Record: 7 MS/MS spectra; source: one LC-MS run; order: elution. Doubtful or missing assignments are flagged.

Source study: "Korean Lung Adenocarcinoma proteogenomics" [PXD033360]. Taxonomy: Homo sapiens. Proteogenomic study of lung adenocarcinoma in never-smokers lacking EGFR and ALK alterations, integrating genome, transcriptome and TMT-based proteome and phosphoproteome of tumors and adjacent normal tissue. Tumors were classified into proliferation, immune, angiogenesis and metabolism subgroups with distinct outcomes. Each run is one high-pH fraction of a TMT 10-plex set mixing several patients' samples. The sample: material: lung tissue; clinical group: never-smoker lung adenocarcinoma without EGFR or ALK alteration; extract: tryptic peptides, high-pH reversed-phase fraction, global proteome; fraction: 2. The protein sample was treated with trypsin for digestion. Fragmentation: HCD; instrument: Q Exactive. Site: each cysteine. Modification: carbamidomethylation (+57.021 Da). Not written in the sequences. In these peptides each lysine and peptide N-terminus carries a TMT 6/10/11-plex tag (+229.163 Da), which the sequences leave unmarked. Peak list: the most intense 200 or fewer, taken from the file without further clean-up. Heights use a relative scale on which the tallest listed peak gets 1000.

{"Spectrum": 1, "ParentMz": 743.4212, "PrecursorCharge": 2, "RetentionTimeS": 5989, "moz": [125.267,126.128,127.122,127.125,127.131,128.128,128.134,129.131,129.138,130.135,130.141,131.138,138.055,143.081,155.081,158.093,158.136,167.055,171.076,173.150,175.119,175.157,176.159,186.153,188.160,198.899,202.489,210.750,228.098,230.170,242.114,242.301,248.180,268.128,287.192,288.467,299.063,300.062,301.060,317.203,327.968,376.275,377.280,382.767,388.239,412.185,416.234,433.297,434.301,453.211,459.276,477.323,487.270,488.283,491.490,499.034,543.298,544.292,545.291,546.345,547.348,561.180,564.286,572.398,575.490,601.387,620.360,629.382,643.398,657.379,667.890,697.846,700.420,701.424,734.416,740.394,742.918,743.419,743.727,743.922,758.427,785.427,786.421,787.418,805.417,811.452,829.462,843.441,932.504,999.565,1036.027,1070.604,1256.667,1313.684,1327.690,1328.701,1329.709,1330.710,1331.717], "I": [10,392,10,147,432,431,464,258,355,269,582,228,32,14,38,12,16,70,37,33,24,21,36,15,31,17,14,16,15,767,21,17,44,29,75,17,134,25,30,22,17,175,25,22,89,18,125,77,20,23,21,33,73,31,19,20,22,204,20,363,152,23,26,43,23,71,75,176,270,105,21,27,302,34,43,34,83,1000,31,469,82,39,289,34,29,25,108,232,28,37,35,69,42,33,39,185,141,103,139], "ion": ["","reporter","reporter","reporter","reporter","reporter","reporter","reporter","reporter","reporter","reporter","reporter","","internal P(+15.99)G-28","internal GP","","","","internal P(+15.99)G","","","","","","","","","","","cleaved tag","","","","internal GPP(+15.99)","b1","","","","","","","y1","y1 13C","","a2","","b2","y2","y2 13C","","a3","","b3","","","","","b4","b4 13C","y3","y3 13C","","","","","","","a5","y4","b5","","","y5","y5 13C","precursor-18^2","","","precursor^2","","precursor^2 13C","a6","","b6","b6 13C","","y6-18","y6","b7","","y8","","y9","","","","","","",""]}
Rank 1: GEAGLEGPP(+15.99)GK
Certainty: 75%
Close rivals: none of these, 25%

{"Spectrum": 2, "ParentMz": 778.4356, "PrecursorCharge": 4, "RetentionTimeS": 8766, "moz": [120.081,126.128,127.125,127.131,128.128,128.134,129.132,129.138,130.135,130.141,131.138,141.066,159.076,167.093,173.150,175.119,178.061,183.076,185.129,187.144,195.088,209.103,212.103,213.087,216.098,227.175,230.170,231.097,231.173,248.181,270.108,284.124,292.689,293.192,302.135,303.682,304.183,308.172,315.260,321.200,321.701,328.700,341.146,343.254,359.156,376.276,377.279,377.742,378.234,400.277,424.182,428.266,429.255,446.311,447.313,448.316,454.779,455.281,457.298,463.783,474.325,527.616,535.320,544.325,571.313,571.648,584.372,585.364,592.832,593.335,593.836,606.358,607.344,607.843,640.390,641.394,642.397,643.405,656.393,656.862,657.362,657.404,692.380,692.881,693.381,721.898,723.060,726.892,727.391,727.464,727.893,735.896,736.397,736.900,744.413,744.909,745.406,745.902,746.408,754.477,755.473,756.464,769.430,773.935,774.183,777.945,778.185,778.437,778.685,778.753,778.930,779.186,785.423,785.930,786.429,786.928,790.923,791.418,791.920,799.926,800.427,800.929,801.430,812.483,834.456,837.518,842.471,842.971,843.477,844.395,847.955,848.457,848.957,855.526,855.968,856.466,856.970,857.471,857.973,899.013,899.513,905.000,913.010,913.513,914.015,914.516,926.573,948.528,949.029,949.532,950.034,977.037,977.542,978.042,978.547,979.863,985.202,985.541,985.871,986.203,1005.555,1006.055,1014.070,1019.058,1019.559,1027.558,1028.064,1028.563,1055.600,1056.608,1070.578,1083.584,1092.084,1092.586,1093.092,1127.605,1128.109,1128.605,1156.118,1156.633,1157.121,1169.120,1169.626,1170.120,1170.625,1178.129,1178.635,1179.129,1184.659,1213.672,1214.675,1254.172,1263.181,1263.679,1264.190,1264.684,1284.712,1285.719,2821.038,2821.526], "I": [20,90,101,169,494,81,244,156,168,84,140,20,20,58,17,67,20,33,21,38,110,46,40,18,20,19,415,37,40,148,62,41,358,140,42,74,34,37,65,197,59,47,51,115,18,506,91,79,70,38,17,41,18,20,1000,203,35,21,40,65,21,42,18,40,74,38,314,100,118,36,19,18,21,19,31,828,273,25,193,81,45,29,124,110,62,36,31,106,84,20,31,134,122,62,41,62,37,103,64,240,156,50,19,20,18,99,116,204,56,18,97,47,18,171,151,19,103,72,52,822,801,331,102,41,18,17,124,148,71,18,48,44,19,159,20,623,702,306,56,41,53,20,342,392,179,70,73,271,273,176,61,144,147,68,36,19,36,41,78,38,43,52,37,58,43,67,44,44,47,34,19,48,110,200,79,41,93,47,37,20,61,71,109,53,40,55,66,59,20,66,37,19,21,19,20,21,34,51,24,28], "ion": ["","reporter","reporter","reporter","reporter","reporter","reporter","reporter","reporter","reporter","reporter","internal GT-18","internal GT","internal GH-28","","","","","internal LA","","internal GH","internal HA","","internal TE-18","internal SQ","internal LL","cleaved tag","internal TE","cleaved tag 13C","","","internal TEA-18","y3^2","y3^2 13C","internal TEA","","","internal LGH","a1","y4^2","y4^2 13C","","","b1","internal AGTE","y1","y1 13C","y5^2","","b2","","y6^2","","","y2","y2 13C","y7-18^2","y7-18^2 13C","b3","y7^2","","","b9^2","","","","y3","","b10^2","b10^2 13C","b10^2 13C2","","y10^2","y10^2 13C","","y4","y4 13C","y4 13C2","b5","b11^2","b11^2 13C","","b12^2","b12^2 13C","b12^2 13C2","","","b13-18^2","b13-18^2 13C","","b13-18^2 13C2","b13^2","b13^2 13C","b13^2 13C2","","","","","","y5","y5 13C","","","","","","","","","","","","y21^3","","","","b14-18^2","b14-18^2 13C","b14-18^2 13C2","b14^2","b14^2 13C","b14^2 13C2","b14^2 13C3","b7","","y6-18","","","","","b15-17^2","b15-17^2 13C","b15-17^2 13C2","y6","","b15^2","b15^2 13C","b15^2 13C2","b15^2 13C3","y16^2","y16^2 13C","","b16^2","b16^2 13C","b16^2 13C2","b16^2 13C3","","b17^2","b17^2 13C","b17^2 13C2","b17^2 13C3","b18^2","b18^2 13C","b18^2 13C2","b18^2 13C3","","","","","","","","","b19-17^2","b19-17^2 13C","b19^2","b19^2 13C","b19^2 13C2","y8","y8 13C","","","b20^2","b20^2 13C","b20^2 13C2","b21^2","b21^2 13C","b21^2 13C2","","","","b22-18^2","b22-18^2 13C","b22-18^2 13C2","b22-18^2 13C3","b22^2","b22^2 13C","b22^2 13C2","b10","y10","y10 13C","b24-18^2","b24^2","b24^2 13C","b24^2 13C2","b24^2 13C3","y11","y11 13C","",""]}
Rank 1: LGGQAVGTRDQASQLLAGTEATLGHAK picked at isotope +2
Certainty: 99%

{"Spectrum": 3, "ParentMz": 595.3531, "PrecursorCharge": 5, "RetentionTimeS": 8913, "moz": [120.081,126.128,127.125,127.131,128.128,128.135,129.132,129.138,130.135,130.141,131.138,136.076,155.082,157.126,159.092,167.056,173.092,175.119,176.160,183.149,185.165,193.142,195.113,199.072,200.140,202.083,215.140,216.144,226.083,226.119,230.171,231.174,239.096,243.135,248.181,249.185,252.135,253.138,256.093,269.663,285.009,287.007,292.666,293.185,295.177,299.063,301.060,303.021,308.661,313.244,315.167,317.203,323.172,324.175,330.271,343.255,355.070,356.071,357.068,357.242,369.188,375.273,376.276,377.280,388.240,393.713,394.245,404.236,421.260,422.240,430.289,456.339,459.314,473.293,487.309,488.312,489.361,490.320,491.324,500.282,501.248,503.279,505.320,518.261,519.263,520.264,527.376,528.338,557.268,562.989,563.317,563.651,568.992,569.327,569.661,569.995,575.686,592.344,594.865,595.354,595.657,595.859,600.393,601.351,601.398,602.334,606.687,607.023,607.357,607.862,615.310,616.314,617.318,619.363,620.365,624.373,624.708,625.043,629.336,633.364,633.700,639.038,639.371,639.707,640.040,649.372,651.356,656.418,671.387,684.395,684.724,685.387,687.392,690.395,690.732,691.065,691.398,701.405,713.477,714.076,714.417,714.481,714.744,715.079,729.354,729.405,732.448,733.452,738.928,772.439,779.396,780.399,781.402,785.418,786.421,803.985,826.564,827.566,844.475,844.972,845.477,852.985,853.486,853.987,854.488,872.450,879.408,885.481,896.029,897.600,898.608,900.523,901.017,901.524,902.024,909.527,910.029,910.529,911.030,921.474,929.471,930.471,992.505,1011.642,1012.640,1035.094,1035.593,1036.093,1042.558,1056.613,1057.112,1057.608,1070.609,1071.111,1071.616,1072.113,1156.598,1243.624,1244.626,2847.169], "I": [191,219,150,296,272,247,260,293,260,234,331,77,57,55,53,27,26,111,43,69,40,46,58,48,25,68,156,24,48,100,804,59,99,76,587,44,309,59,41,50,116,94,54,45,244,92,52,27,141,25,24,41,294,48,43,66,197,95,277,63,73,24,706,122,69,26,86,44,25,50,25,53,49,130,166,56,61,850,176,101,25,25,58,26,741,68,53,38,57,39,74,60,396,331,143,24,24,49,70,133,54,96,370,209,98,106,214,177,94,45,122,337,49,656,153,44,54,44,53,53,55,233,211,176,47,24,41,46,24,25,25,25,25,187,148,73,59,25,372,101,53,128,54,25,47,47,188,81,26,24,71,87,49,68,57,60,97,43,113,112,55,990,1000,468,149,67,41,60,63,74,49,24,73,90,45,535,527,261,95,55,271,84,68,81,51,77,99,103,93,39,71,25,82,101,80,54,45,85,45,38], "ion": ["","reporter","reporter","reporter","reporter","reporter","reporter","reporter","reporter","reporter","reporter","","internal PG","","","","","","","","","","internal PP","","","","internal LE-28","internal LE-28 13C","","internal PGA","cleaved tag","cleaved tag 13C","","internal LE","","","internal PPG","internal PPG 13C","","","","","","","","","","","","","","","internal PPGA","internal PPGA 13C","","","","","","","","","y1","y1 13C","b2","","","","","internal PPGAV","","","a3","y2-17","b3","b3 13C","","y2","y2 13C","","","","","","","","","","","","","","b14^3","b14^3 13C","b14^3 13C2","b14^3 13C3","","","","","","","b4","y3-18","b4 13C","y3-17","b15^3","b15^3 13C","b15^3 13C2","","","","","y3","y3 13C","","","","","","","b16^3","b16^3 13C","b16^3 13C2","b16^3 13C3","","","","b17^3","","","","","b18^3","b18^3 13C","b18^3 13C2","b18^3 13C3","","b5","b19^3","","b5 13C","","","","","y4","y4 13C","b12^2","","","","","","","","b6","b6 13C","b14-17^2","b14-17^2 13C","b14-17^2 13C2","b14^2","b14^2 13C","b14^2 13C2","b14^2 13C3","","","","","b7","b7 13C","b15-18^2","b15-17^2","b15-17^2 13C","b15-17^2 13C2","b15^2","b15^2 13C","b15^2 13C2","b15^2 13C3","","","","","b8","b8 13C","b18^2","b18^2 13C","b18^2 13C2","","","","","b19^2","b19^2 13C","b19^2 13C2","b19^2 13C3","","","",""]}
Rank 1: GTVIIIANHGDRIDIPPGAVLENK picked at isotope +2
Certainty: 90%

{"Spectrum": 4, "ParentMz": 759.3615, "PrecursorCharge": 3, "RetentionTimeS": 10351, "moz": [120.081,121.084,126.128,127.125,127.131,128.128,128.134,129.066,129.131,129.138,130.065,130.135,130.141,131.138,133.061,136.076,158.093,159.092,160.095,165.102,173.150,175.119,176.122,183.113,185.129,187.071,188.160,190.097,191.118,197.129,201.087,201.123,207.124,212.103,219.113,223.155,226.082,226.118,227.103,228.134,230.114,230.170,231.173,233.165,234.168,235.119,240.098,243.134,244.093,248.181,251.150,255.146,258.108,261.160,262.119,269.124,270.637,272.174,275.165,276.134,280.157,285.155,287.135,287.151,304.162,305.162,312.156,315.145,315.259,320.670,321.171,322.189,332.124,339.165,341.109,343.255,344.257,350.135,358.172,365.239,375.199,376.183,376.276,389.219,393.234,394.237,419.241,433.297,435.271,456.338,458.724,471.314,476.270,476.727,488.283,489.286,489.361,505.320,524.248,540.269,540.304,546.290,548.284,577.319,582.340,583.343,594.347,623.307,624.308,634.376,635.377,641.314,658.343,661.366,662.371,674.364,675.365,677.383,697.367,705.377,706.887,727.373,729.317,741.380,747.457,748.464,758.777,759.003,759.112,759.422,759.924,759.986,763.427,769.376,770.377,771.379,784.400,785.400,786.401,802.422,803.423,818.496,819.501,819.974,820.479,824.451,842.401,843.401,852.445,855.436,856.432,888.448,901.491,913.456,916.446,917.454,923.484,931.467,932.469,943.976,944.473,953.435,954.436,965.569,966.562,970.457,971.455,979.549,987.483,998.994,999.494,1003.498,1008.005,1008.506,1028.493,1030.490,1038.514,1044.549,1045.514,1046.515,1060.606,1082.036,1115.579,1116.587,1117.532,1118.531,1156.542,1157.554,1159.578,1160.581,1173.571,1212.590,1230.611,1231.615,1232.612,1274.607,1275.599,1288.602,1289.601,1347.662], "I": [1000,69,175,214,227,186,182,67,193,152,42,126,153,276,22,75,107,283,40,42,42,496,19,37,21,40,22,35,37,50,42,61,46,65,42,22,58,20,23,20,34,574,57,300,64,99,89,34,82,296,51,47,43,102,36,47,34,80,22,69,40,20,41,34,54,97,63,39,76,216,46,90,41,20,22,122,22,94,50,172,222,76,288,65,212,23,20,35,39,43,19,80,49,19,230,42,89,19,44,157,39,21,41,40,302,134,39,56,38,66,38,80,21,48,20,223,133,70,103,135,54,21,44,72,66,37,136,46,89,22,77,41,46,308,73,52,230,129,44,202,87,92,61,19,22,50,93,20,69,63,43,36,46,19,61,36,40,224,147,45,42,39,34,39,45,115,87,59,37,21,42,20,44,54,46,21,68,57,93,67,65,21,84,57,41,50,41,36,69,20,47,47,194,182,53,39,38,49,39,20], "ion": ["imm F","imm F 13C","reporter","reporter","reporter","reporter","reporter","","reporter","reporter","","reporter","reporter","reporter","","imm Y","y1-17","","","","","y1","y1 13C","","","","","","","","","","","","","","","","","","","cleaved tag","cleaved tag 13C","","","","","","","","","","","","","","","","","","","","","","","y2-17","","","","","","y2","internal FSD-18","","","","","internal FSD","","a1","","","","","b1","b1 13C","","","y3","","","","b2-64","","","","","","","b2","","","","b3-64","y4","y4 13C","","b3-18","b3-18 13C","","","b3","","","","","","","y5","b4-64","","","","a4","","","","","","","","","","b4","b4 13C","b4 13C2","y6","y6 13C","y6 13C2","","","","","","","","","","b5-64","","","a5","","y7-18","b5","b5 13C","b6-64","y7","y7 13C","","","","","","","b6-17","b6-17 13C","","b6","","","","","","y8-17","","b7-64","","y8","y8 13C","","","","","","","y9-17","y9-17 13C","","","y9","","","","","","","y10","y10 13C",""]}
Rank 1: YM(+15.99)TQFADQNFSDFLFR picked at isotope +1
Certainty: 99%

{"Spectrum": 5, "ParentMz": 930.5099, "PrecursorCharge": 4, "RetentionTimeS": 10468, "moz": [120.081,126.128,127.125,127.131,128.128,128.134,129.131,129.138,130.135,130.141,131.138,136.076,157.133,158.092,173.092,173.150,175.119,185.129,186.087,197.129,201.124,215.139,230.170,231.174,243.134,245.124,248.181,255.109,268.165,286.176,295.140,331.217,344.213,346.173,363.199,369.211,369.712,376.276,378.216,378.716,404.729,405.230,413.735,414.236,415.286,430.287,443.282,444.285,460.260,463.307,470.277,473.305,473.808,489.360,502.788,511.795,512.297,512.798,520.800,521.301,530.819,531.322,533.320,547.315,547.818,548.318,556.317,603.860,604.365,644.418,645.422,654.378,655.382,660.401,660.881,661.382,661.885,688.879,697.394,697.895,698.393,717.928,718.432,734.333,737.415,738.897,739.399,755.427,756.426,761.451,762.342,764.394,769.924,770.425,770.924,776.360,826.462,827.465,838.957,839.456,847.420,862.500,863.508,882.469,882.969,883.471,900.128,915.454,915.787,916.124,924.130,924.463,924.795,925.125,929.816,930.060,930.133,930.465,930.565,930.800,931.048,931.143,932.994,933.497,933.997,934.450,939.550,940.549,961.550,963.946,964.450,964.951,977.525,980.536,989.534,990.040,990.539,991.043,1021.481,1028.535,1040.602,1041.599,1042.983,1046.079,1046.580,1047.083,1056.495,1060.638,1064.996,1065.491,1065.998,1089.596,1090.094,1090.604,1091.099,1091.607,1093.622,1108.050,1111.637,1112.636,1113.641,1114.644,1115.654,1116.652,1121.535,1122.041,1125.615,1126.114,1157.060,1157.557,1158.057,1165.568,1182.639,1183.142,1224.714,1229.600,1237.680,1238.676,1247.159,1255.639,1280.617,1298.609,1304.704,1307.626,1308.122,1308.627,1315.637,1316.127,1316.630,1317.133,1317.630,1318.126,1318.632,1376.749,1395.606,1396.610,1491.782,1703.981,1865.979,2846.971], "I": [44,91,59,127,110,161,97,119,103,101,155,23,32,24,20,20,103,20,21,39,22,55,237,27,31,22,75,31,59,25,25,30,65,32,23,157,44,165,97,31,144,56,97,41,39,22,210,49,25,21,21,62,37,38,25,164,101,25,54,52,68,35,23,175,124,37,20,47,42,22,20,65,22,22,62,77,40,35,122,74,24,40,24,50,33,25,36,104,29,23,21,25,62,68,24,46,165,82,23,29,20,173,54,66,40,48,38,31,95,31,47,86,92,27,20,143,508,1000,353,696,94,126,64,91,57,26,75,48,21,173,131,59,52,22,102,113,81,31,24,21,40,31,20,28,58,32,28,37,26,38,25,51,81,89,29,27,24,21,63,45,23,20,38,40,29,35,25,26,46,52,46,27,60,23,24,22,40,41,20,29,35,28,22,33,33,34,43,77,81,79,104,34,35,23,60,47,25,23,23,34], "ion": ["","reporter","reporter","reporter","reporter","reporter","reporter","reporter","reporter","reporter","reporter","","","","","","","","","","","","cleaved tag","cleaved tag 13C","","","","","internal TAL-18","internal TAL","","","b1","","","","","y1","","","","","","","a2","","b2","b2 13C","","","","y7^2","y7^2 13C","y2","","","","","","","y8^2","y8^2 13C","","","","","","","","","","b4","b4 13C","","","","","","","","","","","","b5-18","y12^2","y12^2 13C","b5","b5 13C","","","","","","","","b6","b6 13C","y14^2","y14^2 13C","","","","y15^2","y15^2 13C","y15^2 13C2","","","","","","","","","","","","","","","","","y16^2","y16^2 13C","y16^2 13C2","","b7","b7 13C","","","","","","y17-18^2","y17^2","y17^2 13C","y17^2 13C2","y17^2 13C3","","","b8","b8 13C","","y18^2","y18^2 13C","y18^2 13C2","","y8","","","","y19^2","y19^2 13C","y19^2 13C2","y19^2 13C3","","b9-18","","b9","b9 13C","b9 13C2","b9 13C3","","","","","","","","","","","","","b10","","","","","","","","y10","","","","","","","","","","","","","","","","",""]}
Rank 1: NVPNTALTALENASILTSSLTAEDDRGGSVIK picked at isotope +3
Certainty: 95%

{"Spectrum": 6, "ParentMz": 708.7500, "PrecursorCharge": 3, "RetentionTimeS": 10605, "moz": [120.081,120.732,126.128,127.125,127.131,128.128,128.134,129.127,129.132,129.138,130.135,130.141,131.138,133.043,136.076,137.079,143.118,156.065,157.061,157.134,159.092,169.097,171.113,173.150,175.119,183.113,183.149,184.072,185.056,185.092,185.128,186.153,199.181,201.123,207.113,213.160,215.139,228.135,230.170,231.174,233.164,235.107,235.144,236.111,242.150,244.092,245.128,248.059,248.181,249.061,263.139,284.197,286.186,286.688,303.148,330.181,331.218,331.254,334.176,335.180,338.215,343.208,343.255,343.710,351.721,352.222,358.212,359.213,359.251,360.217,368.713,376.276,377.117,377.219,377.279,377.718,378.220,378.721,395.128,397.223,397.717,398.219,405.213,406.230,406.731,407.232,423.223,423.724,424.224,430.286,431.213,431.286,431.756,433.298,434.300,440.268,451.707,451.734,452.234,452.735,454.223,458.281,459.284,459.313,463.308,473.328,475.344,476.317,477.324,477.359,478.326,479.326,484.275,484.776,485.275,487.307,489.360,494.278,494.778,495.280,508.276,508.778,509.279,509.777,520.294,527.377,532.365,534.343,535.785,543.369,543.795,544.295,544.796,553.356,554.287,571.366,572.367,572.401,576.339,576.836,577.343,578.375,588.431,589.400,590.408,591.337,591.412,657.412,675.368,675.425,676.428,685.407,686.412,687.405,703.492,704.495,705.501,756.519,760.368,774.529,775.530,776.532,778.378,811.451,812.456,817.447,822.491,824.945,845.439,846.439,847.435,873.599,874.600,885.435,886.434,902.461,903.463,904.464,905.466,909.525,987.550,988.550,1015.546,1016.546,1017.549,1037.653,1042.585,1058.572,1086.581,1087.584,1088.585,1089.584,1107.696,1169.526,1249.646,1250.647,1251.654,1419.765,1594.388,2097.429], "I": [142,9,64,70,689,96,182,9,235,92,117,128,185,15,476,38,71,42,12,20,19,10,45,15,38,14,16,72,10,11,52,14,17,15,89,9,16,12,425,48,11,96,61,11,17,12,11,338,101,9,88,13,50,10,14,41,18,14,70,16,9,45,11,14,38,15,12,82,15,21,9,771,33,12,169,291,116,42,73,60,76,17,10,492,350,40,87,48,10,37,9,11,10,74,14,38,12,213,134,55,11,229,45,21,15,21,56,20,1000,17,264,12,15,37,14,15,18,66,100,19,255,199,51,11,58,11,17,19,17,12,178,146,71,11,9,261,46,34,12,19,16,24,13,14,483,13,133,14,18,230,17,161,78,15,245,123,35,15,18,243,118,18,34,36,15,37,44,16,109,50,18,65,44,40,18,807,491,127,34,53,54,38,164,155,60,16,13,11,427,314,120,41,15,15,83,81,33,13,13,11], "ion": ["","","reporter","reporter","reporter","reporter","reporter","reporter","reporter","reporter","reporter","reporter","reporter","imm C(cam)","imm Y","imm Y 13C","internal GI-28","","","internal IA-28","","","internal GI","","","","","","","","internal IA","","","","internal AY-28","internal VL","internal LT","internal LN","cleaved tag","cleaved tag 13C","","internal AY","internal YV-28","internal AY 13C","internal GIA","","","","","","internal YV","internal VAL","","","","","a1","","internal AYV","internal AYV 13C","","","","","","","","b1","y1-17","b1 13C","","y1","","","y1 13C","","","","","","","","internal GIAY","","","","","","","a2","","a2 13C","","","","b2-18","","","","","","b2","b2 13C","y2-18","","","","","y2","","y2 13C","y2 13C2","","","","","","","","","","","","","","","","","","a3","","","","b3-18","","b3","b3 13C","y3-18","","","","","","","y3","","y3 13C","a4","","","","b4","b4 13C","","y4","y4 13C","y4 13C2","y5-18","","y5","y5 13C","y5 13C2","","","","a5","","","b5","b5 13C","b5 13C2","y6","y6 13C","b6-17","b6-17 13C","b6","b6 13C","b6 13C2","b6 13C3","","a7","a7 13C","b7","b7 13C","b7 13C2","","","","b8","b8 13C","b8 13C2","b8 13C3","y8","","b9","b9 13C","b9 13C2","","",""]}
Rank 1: EVLNCGIAYVALLTK picked at isotope +2
Certainty: 99%

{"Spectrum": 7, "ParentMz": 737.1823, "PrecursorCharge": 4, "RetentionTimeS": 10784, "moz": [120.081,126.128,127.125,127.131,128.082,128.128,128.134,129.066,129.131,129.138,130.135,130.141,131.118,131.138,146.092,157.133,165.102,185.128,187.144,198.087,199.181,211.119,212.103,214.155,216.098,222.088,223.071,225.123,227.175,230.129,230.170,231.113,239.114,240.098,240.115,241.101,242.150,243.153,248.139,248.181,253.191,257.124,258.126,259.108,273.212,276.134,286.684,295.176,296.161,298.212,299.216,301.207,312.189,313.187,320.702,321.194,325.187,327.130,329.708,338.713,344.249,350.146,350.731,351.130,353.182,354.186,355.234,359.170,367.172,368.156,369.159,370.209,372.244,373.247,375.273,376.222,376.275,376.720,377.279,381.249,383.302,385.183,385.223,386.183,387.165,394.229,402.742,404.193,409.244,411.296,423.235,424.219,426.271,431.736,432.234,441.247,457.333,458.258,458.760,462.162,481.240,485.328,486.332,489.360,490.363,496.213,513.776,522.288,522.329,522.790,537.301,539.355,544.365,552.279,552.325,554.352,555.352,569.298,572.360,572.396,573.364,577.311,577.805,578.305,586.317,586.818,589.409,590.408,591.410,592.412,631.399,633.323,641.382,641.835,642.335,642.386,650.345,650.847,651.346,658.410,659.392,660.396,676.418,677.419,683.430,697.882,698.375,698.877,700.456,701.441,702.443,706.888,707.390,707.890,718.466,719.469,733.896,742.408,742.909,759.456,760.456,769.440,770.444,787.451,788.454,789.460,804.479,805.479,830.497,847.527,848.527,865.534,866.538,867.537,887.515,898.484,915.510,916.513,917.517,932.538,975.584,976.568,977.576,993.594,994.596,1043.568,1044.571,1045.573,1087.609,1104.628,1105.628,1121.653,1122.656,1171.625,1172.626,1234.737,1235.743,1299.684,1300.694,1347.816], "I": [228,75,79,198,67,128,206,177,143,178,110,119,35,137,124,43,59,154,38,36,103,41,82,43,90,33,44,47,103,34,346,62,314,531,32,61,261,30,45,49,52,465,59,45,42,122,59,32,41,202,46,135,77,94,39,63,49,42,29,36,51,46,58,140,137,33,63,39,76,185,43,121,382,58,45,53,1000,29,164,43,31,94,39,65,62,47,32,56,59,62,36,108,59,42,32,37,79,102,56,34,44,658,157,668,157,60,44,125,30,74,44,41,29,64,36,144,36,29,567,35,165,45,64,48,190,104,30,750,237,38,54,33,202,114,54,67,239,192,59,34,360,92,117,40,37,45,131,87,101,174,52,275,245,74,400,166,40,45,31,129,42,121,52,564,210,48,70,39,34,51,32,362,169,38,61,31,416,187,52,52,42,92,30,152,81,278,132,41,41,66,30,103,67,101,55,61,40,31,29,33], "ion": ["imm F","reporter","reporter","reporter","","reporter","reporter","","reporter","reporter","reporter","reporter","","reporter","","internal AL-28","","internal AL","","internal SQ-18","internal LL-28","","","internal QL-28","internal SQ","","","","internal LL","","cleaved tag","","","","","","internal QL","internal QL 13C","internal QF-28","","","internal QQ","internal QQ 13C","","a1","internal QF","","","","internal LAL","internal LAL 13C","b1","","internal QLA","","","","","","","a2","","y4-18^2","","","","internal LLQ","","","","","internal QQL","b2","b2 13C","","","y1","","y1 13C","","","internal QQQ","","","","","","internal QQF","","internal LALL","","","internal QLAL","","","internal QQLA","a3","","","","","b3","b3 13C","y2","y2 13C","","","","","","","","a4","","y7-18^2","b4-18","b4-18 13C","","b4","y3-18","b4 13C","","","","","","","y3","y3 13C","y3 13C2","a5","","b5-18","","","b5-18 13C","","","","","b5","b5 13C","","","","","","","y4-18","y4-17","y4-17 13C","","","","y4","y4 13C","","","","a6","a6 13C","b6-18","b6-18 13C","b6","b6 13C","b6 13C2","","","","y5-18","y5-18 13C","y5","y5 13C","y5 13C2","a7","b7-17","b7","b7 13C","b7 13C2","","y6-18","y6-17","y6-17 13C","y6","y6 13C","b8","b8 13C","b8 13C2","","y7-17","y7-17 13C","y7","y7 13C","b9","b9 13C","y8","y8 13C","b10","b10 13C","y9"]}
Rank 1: AALSSQQQQQLALLLQQFQTLK picked at isotope +2
Certainty: 99%